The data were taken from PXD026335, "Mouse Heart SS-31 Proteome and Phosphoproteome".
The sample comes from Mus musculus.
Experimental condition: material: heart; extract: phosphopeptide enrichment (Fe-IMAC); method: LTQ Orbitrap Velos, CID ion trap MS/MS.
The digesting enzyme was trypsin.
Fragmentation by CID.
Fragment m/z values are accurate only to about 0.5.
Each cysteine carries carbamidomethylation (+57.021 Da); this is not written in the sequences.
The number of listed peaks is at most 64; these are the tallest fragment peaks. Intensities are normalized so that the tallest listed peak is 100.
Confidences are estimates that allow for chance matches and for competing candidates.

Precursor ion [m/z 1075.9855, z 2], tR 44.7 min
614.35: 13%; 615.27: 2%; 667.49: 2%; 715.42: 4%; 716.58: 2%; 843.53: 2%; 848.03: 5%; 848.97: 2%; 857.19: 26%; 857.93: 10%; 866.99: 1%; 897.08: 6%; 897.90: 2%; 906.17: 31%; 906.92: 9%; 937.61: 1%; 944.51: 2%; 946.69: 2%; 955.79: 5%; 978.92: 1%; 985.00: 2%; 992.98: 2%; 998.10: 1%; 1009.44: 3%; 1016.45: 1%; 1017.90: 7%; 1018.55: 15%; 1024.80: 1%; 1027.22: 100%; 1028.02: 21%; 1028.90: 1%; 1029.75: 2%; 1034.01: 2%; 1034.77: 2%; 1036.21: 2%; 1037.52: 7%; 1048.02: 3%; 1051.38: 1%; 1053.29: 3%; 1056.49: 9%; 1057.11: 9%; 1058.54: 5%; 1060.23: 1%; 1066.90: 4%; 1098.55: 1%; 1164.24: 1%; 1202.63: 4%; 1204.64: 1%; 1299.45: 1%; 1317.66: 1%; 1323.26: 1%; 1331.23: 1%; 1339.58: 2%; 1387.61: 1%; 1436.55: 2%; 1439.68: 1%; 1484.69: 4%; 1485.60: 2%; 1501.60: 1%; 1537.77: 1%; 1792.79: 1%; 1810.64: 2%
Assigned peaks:
y6 614.35
y6 isotope 615.27
y7 715.42
y7 isotope 716.58
y8 843.53
b17-H3PO4++ 848.03
y17-H3PO4++ or y16++ 857.19
y17++ 906.17
y18-H3PO4++ 906.92
y9 944.51
prec-H3PO4++ 1027.22
y10-NH3 1056.49
y11 1202.63
b13 1436.55
b14-H3PO4 1439.68
y13 1484.69
y13 isotope 1485.60
Match: LQVPGGDS[Phospho]DEETKTPSASPR
P(correct): 99%
Next best: -
Calculated mass: 2149.9529 Da | Precursor error: +1.7 ppm | Explained intensity: 60% | Protein's organism: Mus musculus